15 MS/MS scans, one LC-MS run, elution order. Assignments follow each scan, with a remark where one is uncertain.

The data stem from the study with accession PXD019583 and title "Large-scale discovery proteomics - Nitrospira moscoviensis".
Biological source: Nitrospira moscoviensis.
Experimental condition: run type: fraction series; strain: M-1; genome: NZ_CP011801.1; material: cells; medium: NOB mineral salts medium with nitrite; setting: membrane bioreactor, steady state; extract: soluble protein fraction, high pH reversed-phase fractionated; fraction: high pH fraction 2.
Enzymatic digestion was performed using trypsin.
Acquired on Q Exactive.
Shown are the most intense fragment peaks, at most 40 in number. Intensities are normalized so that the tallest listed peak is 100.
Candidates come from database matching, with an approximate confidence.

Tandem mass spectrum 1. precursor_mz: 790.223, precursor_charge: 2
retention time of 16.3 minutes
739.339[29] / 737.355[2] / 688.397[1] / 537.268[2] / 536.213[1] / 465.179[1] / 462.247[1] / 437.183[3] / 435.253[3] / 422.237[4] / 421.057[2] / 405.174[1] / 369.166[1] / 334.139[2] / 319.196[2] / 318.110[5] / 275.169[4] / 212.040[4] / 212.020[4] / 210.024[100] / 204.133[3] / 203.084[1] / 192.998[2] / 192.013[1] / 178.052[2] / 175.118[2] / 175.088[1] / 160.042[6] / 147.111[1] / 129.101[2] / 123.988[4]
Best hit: no confident match

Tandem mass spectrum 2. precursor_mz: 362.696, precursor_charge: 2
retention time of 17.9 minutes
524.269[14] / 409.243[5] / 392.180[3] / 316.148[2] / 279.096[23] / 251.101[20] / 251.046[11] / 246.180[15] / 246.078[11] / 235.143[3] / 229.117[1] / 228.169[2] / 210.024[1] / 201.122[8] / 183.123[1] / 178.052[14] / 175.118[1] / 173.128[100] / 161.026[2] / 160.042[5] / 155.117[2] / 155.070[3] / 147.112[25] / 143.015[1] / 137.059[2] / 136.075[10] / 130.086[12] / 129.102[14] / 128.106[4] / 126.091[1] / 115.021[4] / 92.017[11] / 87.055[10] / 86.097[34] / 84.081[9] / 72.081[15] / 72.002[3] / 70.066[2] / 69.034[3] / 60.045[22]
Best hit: unknown

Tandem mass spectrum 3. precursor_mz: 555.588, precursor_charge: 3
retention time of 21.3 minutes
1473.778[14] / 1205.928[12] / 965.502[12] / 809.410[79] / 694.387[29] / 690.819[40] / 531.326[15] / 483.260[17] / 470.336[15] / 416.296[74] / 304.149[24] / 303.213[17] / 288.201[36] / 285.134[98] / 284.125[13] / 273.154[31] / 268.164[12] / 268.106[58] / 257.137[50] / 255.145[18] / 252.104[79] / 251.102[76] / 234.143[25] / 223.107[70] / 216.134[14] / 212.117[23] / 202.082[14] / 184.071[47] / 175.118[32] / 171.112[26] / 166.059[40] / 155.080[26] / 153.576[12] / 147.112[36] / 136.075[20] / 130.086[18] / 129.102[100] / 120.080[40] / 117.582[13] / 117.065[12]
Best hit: FHPGEEKNDETFSK, 60%
Assignments: 129.10 = y1-H2O; 285.13 = b2; 257.14 = a2; 690.82 = y12²⁺; 120.08 = imm(F); 147.11 = y1; 234.14 = y2; 130.09 = y1-NH3; 216.13 = y2-H2O; 284.13 = PGE internal

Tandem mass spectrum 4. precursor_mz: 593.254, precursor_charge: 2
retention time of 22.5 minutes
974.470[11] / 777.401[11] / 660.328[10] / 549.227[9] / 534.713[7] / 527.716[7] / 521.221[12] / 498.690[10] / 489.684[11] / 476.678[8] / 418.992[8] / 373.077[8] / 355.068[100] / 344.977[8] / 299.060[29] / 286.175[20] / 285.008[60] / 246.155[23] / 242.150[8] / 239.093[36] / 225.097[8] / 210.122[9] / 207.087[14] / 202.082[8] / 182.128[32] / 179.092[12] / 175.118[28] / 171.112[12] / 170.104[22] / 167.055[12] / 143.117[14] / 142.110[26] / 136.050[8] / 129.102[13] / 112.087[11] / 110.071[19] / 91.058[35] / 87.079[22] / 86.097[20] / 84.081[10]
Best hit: unidentified

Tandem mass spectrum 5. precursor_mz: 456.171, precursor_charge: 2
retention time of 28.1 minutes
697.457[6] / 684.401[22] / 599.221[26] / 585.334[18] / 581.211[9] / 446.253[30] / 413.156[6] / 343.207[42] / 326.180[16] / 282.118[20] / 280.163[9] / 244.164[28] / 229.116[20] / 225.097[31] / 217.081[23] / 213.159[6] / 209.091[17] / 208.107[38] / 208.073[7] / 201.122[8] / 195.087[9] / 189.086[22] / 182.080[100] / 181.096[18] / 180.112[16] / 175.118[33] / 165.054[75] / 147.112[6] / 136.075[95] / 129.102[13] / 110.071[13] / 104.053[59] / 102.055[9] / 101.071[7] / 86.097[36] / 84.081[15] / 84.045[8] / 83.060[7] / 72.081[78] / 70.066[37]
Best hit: no confident match

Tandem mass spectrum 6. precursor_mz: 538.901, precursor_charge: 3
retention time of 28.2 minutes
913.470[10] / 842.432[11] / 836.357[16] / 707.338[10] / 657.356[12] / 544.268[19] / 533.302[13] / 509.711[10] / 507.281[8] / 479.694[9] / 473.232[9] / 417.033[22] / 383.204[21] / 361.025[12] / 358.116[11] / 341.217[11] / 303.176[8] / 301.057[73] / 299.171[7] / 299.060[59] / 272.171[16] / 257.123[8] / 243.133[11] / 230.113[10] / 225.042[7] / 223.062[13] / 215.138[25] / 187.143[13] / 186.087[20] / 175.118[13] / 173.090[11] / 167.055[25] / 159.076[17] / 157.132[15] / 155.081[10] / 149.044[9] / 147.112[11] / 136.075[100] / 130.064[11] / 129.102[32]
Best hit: unassigned

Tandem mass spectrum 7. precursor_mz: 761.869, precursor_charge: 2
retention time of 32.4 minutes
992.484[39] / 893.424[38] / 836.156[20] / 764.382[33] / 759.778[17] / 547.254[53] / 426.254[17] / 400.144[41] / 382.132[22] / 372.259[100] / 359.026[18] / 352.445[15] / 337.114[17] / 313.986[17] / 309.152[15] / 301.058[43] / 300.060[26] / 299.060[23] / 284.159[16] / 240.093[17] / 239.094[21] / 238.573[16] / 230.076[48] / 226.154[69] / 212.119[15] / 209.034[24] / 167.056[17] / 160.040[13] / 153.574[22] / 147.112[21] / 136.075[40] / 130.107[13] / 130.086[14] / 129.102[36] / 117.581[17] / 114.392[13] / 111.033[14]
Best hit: DNSTIVEGYGDPKK, 90%
Modifications: none; Molecular formula: C65H103N17O25; Calculated monoisotopic mass: 1521.7311 Da; Matched intensity: 30%; Bonds covered: 3 of 13; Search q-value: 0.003; Order not shown by the fragments: D1-N2, S3-D11, P12-K13
Assignments: 372.26 = y3; 230.08 = b2; 400.14 = b4-H2O; 136.08 = imm(Y); 129.10 = y1-H2O; 147.11 = y1; 130.09 = y1-NH3

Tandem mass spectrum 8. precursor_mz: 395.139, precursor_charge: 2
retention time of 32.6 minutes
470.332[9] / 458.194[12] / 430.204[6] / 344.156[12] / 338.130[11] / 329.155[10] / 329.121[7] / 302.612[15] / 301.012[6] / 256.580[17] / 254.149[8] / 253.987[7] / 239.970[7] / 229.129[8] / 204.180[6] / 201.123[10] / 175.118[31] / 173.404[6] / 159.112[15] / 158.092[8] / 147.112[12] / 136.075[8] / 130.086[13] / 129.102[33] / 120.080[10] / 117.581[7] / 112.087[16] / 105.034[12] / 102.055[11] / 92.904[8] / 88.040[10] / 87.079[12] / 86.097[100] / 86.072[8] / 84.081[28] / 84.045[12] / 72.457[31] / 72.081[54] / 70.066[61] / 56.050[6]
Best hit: no confident match

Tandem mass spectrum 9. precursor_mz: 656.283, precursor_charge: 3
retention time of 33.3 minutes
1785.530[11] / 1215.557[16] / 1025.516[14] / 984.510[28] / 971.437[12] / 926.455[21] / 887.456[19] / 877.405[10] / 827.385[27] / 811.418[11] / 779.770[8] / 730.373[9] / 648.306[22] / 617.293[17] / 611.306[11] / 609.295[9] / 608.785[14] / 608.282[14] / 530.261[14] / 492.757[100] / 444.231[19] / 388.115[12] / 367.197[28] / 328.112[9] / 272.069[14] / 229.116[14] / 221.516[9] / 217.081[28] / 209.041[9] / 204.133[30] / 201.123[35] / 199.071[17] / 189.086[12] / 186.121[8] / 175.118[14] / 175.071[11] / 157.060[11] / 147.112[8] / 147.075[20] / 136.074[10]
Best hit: unidentified

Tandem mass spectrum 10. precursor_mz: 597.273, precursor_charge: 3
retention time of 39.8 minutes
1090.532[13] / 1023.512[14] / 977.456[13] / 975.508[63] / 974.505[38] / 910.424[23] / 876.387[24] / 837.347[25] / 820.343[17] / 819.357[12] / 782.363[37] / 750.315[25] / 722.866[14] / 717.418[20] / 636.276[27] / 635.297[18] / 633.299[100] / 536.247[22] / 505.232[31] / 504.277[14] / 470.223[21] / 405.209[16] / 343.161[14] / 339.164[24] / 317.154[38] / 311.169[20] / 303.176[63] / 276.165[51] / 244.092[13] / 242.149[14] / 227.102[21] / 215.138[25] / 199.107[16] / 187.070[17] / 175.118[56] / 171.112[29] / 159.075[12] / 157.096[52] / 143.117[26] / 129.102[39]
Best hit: no confident match

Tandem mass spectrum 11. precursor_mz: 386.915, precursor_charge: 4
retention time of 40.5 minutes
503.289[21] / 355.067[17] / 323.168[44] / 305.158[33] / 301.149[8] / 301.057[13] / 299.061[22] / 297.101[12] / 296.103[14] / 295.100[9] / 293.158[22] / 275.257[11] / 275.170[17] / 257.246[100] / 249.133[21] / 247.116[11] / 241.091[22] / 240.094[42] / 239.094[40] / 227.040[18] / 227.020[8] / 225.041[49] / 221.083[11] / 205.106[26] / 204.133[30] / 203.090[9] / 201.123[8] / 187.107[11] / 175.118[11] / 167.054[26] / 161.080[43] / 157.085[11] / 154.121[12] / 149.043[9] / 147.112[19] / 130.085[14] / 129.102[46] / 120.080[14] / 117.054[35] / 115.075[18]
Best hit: unidentified

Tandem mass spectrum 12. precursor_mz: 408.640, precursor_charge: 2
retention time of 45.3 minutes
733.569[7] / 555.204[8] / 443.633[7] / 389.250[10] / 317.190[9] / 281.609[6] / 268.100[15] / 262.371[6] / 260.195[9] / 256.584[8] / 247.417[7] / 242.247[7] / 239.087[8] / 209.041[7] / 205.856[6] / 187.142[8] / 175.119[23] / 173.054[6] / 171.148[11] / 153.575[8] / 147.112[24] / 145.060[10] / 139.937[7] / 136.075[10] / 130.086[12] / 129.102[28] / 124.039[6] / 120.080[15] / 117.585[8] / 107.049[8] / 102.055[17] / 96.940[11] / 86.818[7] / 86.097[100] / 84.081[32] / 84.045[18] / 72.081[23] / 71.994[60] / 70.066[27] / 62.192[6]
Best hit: unidentified

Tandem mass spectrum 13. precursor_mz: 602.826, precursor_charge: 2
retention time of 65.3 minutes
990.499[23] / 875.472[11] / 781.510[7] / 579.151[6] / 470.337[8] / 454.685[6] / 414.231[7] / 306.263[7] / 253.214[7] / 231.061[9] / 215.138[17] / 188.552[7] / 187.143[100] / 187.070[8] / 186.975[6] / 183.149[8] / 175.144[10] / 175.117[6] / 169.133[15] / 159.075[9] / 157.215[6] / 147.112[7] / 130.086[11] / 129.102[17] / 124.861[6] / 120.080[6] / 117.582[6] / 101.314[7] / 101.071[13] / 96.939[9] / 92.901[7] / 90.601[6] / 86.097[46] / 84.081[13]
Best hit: not identified

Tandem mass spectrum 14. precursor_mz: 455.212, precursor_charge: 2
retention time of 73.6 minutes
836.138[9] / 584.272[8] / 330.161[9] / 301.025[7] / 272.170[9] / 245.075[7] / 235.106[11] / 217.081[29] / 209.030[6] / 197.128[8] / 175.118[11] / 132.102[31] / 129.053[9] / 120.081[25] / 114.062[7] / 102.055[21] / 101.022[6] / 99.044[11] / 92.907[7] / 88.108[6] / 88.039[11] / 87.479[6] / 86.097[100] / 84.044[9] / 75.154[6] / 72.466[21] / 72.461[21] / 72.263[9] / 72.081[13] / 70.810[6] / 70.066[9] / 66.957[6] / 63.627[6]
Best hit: not identified

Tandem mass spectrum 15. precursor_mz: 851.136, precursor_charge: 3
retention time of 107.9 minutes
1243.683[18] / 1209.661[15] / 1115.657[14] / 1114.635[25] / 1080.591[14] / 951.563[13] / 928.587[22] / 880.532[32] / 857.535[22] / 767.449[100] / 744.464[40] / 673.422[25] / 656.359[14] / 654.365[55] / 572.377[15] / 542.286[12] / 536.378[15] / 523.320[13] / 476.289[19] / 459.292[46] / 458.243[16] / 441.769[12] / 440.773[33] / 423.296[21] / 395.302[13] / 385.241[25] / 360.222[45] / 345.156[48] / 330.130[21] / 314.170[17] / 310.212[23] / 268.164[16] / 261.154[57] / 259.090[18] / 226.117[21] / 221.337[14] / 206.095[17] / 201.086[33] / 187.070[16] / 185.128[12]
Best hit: no confident match